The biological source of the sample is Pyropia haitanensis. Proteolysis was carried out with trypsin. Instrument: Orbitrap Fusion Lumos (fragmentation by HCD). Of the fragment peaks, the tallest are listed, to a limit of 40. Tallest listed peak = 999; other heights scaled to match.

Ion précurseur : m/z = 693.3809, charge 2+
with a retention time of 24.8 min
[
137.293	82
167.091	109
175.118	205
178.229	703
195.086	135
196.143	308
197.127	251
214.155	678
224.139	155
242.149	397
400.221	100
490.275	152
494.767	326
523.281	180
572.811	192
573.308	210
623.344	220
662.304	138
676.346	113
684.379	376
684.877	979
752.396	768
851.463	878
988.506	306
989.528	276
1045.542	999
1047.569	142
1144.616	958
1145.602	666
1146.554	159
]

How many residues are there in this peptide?
It contains 12 residues.

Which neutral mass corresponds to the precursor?
With 1.00728 as the proton mass, (m/z − 1.00728) × 2 = 1384.747 Da.

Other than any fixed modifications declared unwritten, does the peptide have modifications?
None.

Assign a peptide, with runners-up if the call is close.
1. QIVGHVEYTLAR (confidence 99%)

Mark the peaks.
175.118 = y1, 195.086 = int(GH), 214.155 = a2, 224.139 = b2-18, 242.149 = b2, 494.767 = y8(2+), 523.281 = y9(2+), 572.811 = y10(2+), 573.308 = y10(2+) M+1, 623.344 = y5, 684.379 = parent-18(2+), 684.877 = parent-17(2+), 752.396 = y6, 851.463 = y7, 988.506 = y8, 1045.542 = y9, 1144.616 = y10

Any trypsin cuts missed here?
Zero.

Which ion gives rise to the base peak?
The peak at m/z 1045.542 is y9: the last 9 residues (GHVEYTLAR), charge 1+.

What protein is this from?
Uncharacterized protein (I4F81_011762, A0ACC3CG76, Pyropia yezoensis), residues 66 to 77.

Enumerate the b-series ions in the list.
b2.